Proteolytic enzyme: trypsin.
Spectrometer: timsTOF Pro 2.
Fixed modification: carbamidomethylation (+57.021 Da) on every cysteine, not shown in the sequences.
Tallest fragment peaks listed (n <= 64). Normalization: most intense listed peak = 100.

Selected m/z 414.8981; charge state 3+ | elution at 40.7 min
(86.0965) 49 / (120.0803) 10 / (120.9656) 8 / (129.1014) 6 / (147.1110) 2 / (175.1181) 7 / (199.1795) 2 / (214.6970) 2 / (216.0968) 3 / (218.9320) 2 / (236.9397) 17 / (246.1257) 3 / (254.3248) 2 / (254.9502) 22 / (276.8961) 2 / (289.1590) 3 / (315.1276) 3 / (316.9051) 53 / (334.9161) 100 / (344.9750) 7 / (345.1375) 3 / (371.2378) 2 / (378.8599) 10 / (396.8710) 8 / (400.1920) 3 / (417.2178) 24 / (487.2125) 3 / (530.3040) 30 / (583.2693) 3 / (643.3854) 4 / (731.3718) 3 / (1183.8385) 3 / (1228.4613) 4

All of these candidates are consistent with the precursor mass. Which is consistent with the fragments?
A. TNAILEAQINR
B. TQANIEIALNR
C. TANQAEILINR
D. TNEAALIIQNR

Answer: D
Number of matched b and y ions: 4 for A, 2 for B, 2 for C and 8 for D.

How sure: 99%
Marked peaks:
- 175.1181: y1
- 289.1590: y2
- 417.2178: y3
- 530.3040: y4
- 643.3854: y5
- 216.0968: b2
- 345.1375: b3
- 487.2125: b5
- 400.1920: y3-17
- 583.2693: b6-17
- 315.1276: int. NEA
- 86.0965: imm. L/I